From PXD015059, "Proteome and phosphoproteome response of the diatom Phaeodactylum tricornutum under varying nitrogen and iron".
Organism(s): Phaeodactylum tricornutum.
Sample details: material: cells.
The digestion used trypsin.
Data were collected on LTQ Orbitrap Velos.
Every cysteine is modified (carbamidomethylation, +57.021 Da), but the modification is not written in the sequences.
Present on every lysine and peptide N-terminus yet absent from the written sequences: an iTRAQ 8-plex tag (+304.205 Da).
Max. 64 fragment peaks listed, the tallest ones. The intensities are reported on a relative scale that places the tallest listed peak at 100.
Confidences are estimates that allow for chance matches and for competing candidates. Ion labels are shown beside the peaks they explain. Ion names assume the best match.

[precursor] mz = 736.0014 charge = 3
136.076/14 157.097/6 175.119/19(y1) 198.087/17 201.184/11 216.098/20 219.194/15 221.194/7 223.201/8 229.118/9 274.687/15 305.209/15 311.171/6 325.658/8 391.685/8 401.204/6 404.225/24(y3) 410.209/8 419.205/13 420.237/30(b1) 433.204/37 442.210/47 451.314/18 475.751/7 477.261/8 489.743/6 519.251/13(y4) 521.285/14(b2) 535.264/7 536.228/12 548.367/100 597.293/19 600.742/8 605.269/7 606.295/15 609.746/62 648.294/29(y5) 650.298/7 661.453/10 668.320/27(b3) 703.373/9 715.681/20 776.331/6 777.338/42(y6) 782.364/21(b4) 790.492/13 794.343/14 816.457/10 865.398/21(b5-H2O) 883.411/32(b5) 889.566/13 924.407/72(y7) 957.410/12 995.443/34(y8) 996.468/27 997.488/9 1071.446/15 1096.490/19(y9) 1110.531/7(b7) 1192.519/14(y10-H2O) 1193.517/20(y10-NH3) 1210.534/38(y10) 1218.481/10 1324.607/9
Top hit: DTM(ox)NTLNTAFEEDTQR - 90%
Mods: oxidation on M3; Elemental formula: C83[13C]7H144N25[15N]O36S; Monoisotopic mass: 2205.0162 Da; Error: -15.3 ppm; Share of listed intensity explained: 40%; Bond coverage: 14 of 15; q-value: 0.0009; Protein: Uncharacterized protein (PHATRDRAFT_33928, B7FU92); Residues: 137-152; Residues the ladder does not order: T14-Q15